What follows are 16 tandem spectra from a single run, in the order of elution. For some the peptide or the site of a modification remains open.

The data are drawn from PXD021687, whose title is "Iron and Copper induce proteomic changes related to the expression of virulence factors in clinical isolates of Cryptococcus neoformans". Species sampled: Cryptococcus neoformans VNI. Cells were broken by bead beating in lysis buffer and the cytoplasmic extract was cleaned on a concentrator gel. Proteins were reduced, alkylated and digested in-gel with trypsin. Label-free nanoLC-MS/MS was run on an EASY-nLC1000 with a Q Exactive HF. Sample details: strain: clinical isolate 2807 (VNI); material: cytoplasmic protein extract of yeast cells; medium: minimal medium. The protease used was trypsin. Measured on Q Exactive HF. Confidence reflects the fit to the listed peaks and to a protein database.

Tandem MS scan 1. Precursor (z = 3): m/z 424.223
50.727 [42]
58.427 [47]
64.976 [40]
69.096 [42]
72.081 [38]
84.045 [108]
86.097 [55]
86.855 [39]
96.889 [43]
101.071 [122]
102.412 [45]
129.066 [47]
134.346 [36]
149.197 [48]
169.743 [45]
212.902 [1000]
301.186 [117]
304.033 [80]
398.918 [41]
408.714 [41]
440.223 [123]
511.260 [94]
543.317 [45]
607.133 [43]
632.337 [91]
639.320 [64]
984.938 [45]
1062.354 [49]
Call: RAPDAQPSFPGK
ID confidence: 0.90
PTMs: none | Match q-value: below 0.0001
Annotated peaks:
m/z 84.045: Q-NH3 immonium
m/z 101.071: Q immonium
m/z 301.186: y3
m/z 440.223: b4
m/z 511.260: b5
m/z 632.337: y6
m/z 639.320: b6

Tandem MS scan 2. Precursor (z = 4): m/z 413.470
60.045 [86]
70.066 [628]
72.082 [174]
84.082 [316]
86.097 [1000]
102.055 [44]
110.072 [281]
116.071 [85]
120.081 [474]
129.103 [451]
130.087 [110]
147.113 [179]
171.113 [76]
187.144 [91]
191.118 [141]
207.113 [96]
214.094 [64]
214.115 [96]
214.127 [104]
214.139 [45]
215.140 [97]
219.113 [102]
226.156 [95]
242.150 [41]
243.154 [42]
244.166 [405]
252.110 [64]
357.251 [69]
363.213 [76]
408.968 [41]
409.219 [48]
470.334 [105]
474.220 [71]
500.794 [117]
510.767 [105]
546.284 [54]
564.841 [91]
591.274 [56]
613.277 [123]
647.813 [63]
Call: HNKEEATHSFLLPK
ID confidence: 0.90
PTMs: none | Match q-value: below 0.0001
Annotated peaks:
m/z 60.045: S immonium
m/z 70.066: P immonium
m/z 84.082: K-NH3 immonium
m/z 86.097: L/I immonium
m/z 102.055: E immonium
m/z 110.072: H immonium
m/z 120.081: F immonium
m/z 129.103: y1-H2O
m/z 130.087: y1-NH3
m/z 147.113: y1
m/z 226.156: y2-H2O
m/z 244.166: y2
m/z 252.110: b2
m/z 357.251: y3
m/z 408.968: precursor-H2O⁴⁺
m/z 409.219: precursor-NH3⁴⁺
m/z 470.334: y4
m/z 474.220: b8²⁺
m/z 591.274: b10²⁺
m/z 647.813: b11²⁺

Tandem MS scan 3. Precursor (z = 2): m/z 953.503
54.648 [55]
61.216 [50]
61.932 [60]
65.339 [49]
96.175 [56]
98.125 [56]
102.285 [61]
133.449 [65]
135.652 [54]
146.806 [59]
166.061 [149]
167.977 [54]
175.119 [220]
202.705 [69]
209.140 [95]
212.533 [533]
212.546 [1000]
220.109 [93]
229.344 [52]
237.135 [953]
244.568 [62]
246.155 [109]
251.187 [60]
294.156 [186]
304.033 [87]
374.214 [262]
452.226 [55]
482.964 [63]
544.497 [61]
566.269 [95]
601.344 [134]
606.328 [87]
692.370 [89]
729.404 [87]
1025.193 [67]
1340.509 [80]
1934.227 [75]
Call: VHGGTNAENLALQNIQAR
ID confidence: 0.90
PTMs: none | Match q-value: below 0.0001
Annotated peaks:
m/z 175.119: y1
m/z 209.140: a2
m/z 237.135: b2
m/z 246.155: y2
m/z 294.156: b3
m/z 374.214: y3
m/z 452.226: b5
m/z 566.269: b6
m/z 601.344: y5
m/z 729.404: y6

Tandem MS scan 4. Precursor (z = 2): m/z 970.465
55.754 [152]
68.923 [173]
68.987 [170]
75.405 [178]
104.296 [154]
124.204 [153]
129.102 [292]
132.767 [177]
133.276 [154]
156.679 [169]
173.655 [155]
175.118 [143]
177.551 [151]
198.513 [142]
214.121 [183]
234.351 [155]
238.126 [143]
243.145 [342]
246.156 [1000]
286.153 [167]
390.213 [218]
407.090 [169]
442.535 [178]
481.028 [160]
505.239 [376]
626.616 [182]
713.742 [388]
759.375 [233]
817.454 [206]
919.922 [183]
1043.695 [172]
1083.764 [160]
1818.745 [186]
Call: NKFDSTGGFNLGGGINDAR
ID confidence: 0.90
PTMs: none | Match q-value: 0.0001
Annotated peaks:
m/z 175.118: y1
m/z 243.145: b2
m/z 246.156: y2
m/z 390.213: b3
m/z 505.239: b4
m/z 759.375: y8

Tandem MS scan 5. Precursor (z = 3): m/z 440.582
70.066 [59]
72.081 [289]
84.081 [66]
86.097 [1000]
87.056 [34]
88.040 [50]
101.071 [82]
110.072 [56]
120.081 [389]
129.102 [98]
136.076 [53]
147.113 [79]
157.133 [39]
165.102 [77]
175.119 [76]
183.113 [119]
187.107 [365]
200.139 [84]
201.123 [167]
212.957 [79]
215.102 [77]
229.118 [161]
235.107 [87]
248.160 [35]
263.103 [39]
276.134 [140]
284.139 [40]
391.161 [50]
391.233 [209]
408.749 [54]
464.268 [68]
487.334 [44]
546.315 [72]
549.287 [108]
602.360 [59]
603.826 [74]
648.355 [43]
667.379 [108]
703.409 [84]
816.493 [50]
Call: LDFQLTDALKR
ID confidence: 0.99
PTMs: none | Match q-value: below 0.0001
Annotated peaks:
m/z 84.081: K-NH3 immonium
m/z 86.097: L/I immonium
m/z 88.040: D immonium
m/z 101.071: Q immonium
m/z 120.081: F immonium
m/z 175.119: y1
m/z 200.139: y3-NH3²⁺
m/z 201.123: a2
m/z 229.118: b2
m/z 235.107: internal-DF-CO
m/z 263.103: internal-DF
m/z 276.134: internal-FQ
m/z 391.161: internal-DFQ
m/z 408.749: y7²⁺
m/z 464.268: y8-NH3²⁺
m/z 487.334: y4
m/z 546.315: y9²⁺
m/z 602.360: y5
m/z 603.826: y10²⁺
m/z 703.409: y6
m/z 816.493: y7

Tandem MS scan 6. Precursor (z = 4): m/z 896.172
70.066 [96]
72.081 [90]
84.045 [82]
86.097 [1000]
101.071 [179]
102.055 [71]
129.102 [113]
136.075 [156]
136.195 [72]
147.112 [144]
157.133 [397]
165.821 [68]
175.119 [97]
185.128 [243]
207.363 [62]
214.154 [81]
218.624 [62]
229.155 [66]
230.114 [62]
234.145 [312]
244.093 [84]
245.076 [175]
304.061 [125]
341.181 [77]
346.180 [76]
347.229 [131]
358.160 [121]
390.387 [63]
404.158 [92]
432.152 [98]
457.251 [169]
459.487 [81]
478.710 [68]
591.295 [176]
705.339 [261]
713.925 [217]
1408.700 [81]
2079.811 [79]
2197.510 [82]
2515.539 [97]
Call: ALYDAGHTLGSHTWSHADLTQLDESGINDELSK
ID confidence: 0.60
Annotated peaks:
m/z 84.045: E-H2O immonium
m/z 86.097: L/I immonium
m/z 101.071: Q immonium
m/z 102.055: E immonium
m/z 129.102: y1-H2O
m/z 136.075: Y immonium
m/z 147.112: y1
m/z 157.133: a2
m/z 185.128: b2
m/z 230.114: internal-TQ
m/z 234.145: y2
m/z 244.093: internal-DAG
m/z 245.076: internal-DE
m/z 347.229: y3
m/z 358.160: internal-LDE
m/z 591.295: y5
m/z 705.339: y6

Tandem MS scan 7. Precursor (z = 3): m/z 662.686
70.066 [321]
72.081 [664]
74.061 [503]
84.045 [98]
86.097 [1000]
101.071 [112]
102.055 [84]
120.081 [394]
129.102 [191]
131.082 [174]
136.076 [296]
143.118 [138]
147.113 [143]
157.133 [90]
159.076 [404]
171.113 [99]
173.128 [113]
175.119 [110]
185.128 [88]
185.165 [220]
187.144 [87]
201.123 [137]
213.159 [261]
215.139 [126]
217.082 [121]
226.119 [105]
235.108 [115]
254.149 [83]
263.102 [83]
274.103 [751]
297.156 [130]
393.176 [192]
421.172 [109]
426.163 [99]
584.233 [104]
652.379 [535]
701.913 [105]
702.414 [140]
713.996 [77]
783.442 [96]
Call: TGDFYVPAQPKVYFVVR
ID confidence: 0.90
PTMs: none | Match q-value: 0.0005
Annotated peaks:
m/z 70.066: P immonium
m/z 72.081: V immonium
m/z 74.061: a1
m/z 84.045: Q-NH3 immonium
m/z 101.071: Q immonium
m/z 120.081: F immonium
m/z 131.082: a2
m/z 136.076: Y immonium
m/z 159.076: b2
m/z 175.119: y1
m/z 226.119: internal-QP
m/z 235.108: internal-DF-CO
m/z 263.102: internal-DF
m/z 274.103: b3
m/z 297.156: internal-PAQ
m/z 393.176: a4
m/z 421.172: b4
m/z 426.163: internal-DFY
m/z 584.233: b5
m/z 652.379: y11²⁺
m/z 701.913: y12²⁺
m/z 702.414: y12²⁺ iso1
m/z 783.442: y13²⁺

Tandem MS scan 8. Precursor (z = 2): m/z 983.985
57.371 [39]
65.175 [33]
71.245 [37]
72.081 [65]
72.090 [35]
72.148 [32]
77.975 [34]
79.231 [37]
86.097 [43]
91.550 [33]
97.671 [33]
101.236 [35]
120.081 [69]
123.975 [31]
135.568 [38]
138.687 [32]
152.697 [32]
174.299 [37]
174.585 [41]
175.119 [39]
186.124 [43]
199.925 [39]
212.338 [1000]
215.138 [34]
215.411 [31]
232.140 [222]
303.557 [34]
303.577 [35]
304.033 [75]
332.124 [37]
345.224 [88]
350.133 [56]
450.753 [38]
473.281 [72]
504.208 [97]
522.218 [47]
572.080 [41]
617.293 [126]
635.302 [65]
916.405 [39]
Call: FSDATIVGVNNNDFQIGR
ID confidence: 0.90
PTMs: none | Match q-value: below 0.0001
Annotated peaks:
m/z 72.081: V immonium
m/z 86.097: L/I immonium
m/z 120.081: F immonium
m/z 175.119: y1
m/z 232.140: y2
m/z 332.124: b3-H2O
m/z 345.224: y3
m/z 350.133: b3
m/z 473.281: y4
m/z 504.208: b5-H2O
m/z 522.218: b5
m/z 635.302: b6

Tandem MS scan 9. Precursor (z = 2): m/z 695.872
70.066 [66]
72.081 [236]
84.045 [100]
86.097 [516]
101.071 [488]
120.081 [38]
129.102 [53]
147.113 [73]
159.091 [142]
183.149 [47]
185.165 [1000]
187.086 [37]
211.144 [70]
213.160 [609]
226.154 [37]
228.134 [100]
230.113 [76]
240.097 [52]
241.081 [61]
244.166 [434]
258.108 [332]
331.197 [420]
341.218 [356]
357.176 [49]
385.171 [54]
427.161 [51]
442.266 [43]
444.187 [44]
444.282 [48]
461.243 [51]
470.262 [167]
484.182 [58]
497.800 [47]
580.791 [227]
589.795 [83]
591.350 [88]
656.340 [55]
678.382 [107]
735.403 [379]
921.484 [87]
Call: LVQEWGSFLSPK
ID confidence: 0.99
PTMs: none | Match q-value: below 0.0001
Annotated peaks:
m/z 70.066: P immonium
m/z 72.081: V immonium
m/z 84.045: E-H2O immonium
m/z 86.097: L/I immonium
m/z 101.071: Q immonium
m/z 120.081: F immonium
m/z 129.102: y1-H2O
m/z 147.113: y1
m/z 159.091: W immonium
m/z 185.165: a2
m/z 213.160: b2
m/z 226.154: y2-H2O
m/z 228.134: internal-VQ
m/z 230.113: internal-QE-CO
m/z 240.097: internal-QE-H2O
m/z 244.166: y2
m/z 258.108: internal-QE
m/z 331.197: y3
m/z 341.218: b3
m/z 357.176: internal-VQE
m/z 442.266: a4
m/z 444.187: internal-QEW
m/z 444.282: y4
m/z 461.243: y8²⁺
m/z 470.262: b4
m/z 580.791: y10-H2O²⁺
m/z 589.795: y10²⁺
m/z 591.350: y5
m/z 656.340: b5
m/z 678.382: y6
m/z 735.403: y7
m/z 921.484: y8

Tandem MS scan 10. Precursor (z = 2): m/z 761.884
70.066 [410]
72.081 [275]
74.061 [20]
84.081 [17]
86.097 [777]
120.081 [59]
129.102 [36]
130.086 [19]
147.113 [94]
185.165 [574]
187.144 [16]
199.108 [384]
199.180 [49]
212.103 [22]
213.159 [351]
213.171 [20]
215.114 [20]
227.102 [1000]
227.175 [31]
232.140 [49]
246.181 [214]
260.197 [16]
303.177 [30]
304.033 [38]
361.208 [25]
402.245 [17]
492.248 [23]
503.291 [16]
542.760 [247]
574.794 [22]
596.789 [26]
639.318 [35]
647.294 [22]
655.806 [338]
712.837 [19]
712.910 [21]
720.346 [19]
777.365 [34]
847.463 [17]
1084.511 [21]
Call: IVPEPNSFFMDVK
ID confidence: 0.99
PTMs: none | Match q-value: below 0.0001
Annotated peaks:
m/z 70.066: P immonium
m/z 72.081: V immonium
m/z 84.081: K-NH3 immonium
m/z 86.097: L/I immonium
m/z 120.081: F immonium
m/z 129.102: y1-H2O
m/z 130.086: y1-NH3
m/z 147.113: y1
m/z 185.165: a2
m/z 199.108: internal-PE-CO
m/z 212.103: internal-PN
m/z 213.159: b2
m/z 227.102: internal-PE
m/z 246.181: y2
m/z 361.208: y3
m/z 492.248: y4
m/z 542.760: y9²⁺
m/z 639.318: y5
m/z 647.294: y11-NH3²⁺
m/z 655.806: y11²⁺
m/z 1084.511: y9

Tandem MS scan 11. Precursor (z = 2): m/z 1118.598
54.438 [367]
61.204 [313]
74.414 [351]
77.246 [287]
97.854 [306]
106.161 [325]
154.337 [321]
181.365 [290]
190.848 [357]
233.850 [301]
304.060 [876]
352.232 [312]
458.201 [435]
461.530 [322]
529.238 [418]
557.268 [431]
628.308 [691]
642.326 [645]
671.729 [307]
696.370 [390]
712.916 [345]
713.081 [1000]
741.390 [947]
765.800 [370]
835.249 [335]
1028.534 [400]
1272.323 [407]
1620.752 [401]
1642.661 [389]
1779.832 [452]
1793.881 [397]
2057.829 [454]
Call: VGDWVALPGAGGGLGHLAVQYAK
ID confidence: 0.60
Annotated peaks:
m/z 458.201: b4
m/z 557.268: b5
m/z 628.308: b6
m/z 741.390: b7

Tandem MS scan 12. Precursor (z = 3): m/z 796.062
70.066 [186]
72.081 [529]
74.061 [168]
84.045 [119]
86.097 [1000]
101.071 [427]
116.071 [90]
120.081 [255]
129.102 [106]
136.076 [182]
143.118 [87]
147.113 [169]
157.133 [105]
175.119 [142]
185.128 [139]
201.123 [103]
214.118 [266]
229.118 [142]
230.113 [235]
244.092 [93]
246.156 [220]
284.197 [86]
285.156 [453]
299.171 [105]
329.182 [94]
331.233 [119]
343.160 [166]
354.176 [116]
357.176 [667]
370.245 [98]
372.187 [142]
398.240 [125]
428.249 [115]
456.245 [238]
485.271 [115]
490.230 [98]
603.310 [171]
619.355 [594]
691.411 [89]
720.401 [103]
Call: IDQVFFGNVTQTDNSTPYLAR
ID confidence: 0.90
PTMs: none | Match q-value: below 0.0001
Annotated peaks:
m/z 70.066: P immonium
m/z 72.081: V immonium
m/z 74.061: T immonium
m/z 84.045: Q-NH3 immonium
m/z 86.097: L/I immonium
m/z 101.071: Q immonium
m/z 120.081: F immonium
m/z 136.076: Y immonium
m/z 157.133: internal-LA-CO
m/z 175.119: y1
m/z 185.128: internal-LA
m/z 201.123: a2
m/z 214.118: internal-NV
m/z 229.118: b2
m/z 230.113: internal-TQ
m/z 244.092: internal-DQ
m/z 246.156: y2
m/z 329.182: a3
m/z 343.160: internal-DQV
m/z 357.176: b3
m/z 372.187: internal-GNVT
m/z 428.249: a4
m/z 456.245: b4
m/z 490.230: internal-DQVF
m/z 603.310: b5
m/z 619.355: y5
m/z 720.401: y6

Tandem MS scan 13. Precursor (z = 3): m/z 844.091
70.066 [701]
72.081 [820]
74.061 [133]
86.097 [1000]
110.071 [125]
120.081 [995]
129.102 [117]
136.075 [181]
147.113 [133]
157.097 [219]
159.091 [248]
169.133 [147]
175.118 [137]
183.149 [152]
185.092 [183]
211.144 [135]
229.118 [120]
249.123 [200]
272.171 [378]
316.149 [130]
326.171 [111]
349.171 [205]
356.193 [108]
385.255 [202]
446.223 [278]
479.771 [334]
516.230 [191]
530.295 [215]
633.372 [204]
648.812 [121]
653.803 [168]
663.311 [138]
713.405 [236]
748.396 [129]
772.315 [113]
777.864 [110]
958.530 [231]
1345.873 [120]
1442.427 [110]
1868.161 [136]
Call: SPSESFHPAPTSVFTPLDTFLPR
ID confidence: 0.90
PTMs: none | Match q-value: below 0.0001
Annotated peaks:
m/z 70.066: P immonium
m/z 72.081: V immonium
m/z 74.061: T immonium
m/z 86.097: L/I immonium
m/z 110.071: H immonium
m/z 120.081: F immonium
m/z 157.097: a2
m/z 175.118: y1
m/z 183.149: internal-PL-CO
m/z 185.092: b2
m/z 211.144: internal-PL
m/z 229.118: internal-LD
m/z 249.123: internal-FT
m/z 272.171: y2
m/z 326.171: internal-PLD
m/z 385.255: y3
m/z 479.771: y8²⁺
m/z 530.295: y9²⁺
m/z 633.372: y5
m/z 653.803: b13-H2O²⁺
m/z 748.396: y6
m/z 777.864: b15-H2O²⁺
m/z 958.530: y8

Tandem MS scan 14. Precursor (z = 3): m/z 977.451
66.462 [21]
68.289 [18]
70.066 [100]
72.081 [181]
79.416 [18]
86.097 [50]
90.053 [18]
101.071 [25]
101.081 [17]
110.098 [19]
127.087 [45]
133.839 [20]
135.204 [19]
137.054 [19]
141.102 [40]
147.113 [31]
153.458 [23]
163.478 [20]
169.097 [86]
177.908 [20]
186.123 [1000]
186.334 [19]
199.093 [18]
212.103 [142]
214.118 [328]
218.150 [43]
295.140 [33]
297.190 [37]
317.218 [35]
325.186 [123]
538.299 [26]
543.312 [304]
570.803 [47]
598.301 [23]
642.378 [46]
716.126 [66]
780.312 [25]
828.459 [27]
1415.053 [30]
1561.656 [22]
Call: NVPNIFMDC[Carbamidomethyl]HMMVSNPSQWVPEVAK
ID confidence: 0.90
PTMs: carbamidomethylation on C9 | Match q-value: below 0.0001
Annotated peaks:
m/z 70.066: P immonium
m/z 72.081: V immonium
m/z 86.097: L/I immonium
m/z 101.071: Q immonium
m/z 147.113: y1
m/z 186.123: a2
m/z 212.103: internal-PN
m/z 214.118: b2
m/z 218.150: y2
m/z 317.218: y3
m/z 325.186: internal-PNI
m/z 538.299: b5
m/z 543.312: y5
m/z 570.803: y10²⁺
m/z 598.301: internal-PSQWV
m/z 642.378: y6
m/z 828.459: y7

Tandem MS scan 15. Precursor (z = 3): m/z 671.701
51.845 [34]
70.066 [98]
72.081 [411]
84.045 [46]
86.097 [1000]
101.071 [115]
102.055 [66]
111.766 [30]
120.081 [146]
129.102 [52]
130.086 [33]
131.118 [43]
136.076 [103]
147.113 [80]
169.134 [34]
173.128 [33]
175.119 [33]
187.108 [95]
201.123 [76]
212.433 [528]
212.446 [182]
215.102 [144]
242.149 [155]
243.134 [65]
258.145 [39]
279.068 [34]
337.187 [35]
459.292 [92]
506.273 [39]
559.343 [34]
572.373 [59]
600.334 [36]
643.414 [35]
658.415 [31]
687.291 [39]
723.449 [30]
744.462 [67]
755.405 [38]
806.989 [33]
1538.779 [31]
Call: VTDDGQAVIQLETAIGAAIK
ID confidence: 0.90
PTMs: none | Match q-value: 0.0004
Annotated peaks:
m/z 72.081: V immonium
m/z 84.045: E-H2O immonium
m/z 86.097: L/I immonium
m/z 101.071: Q immonium
m/z 102.055: E immonium
m/z 129.102: y1-H2O
m/z 130.086: y1-NH3
m/z 147.113: y1
m/z 173.128: a2
m/z 201.123: b2
m/z 242.149: internal-IQ
m/z 243.134: internal-LE
m/z 459.292: y5
m/z 572.373: y6
m/z 643.414: y7
m/z 687.291: b7
m/z 744.462: y8

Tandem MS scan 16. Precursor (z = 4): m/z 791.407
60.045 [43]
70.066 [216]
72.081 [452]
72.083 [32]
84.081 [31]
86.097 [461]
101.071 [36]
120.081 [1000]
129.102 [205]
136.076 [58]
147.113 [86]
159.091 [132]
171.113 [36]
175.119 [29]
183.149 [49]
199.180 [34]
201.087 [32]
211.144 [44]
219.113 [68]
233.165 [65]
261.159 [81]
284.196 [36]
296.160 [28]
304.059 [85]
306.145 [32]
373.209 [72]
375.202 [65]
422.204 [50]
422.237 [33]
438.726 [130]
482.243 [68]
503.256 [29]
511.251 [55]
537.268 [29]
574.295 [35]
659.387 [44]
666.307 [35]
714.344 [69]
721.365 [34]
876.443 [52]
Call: LIKPDVTIPIHFDDYDVFASPLEDFQK
ID confidence: 0.60
Annotated peaks:
m/z 60.045: S immonium
m/z 70.066: P immonium
m/z 72.081: V immonium
m/z 84.081: K-NH3 immonium
m/z 86.097: L/I immonium
m/z 101.071: Q immonium
m/z 120.081: F immonium
m/z 129.102: y1-H2O
m/z 136.076: Y immonium
m/z 147.113: y1
m/z 183.149: internal-IP-CO
m/z 199.180: a2
m/z 211.144: internal-IP
m/z 219.113: internal-FA
m/z 306.145: internal-FAS
m/z 422.237: y3
m/z 438.726: y7²⁺
m/z 482.243: y8²⁺
m/z 537.268: y4
m/z 666.307: y5
m/z 876.443: y7